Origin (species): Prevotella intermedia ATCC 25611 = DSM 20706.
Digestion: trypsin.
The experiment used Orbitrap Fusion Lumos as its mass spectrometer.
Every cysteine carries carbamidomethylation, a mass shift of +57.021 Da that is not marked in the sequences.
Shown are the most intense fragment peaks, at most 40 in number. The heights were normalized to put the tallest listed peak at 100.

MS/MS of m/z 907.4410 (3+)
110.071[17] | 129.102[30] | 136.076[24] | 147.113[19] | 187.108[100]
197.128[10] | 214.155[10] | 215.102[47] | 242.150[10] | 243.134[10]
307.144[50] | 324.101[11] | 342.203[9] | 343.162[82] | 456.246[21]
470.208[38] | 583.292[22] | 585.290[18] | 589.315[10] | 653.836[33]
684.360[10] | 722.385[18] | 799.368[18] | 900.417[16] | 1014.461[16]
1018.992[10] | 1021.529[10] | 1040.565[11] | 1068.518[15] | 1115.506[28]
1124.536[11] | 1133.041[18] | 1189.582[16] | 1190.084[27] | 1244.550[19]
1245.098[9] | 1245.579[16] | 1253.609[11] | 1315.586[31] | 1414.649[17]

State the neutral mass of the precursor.
With 1.00728 as the proton mass, (m/z − 1.00728) × 3 = 2719.301 Da.

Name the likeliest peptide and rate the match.
#1 DVQLEVLKDHEVAETNTSELYCK 0.99

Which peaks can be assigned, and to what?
{"y1": 147.11, "y2": 307.14, "y3": 470.21, "y4": 583.29, "y6": 799.37, "y7": 900.42, "y8": 1014.46, "y9": 1115.51, "y10": 1244.55, "y11": 1315.59, "y12": 1414.65, "y17++": 1018.99, "y18++": 1068.52, "y19++": 1133.04, "y20++": 1189.58, "y21++": 1253.61, "b2": 215.10, "b3": 343.16, "b4": 456.25, "b5": 585.29, "b6": 684.36, "b9": 1040.57, "b10++": 589.32, "b11++": 653.84, "y1-H2O": 129.10, "y19-NH3++": 1124.54, "y21-NH3++": 1245.10, "a2": 187.11, "int(QL-CO)": 214.16, "int(QL)": 242.15, "int(LE)": 243.13, "int(YC)": 324.10, "int(LEV)": 342.20, "Imm-H": 110.07, "Imm-Y": 136.08, "y20++ M+1": 1190.08}

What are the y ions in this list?
y1, y2, y3, y4, y6, y7, y8, y9, y10, y11, y12, y17, y18, y19, y20 and y21.

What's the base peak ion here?
mz=187.108; ion=a2; description=the first 2 residues (DV), charge 1+, minus CO

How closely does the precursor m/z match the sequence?
The computed m/z is 907.4410; the error is therefore 0.0 ppm.

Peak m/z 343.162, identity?
m/z: 343.162 | Ion: b3 | Description: the first 3 residues (DVQ), charge 1+